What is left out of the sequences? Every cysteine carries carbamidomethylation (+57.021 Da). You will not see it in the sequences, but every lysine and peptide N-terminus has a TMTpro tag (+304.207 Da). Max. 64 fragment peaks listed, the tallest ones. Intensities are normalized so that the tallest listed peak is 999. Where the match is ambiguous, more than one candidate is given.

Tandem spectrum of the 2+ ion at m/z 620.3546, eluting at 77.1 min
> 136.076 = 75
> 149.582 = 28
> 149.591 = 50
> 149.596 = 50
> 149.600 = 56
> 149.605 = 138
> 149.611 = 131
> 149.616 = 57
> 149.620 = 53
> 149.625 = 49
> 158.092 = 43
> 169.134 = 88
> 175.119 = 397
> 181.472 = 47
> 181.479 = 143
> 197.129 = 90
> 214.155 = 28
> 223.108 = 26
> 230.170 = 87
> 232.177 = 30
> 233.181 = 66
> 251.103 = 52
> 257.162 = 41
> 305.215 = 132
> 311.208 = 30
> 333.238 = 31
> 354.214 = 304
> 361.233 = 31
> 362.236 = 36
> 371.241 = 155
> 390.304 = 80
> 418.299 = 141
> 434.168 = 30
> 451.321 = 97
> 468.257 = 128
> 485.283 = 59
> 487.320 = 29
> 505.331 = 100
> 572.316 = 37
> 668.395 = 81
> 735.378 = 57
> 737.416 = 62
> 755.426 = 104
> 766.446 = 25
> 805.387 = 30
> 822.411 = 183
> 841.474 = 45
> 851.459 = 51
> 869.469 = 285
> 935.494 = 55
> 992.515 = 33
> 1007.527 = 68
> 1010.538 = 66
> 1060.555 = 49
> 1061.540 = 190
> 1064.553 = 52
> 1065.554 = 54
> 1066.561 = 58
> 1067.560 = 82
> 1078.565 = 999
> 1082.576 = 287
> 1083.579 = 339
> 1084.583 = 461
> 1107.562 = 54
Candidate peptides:
* ISYSNPVR 99%
Modified residues: only the fixed ones
Theoretical neutral mass: 1238.6944 Da
Error: +0.2 ppm
Bonds covered: 6 of 7
Precursor neutral mass: 1238.695 Da
Order not shown by the fragments: P6-V7
Interpreted peaks: y1 175.119, y3 371.241, y4 485.283, y5 572.316, y6 735.378, y7 822.411, b1 418.299, b2 505.331, b3 668.395, b4 755.426, b5 869.469, y1-17 158.092, y2-17 257.162, y3-17 354.214, y4-17 468.257, y7-17 805.387, b2-18 487.320, b4-18 737.416, b5-18 851.459, a1 390.304, a5 841.474, Y immonium 136.076, intact tag 305.215

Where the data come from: The study covers Homo sapiens and Mus musculus. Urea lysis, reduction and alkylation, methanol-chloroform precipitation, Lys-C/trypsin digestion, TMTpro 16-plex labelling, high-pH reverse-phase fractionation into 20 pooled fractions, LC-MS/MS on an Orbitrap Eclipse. The sample: run type: fraction series; material: hippocampus; tmt channels: wild type and Crbn knockout mice (4 each); fraction: 14. The peptides come from proteins digested with trypsin. Acquisition: HCD on Orbitrap Eclipse.